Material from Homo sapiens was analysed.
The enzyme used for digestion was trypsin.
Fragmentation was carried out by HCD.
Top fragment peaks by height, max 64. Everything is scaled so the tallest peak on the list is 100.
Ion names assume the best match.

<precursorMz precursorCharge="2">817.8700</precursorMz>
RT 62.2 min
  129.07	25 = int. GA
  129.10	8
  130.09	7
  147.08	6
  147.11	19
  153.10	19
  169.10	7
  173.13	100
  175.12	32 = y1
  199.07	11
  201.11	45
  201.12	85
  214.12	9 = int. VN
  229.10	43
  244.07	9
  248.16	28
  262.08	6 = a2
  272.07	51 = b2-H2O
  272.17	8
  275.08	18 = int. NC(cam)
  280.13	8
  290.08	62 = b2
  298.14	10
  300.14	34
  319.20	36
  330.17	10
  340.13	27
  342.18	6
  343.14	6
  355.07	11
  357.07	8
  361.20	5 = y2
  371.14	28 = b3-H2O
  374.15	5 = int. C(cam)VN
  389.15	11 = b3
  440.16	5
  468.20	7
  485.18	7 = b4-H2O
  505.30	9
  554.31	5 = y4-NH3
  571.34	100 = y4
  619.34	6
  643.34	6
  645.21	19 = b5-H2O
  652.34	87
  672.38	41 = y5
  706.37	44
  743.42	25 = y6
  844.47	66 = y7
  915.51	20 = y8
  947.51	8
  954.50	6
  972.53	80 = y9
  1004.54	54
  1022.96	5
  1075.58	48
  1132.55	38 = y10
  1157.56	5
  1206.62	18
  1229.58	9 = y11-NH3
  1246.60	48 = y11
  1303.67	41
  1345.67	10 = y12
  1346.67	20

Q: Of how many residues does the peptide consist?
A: 14 residues long.

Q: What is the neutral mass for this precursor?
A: Result 1633.725 Da; calc: (m/z − 1.00728) × 2.

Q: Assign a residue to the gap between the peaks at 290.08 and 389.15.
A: With a residue mass of 99.07, valine (V) matches the gap of 99.07.

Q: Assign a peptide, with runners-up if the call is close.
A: EC(cam)VNC(cam)GATATPLWR
Match confidence: 0.99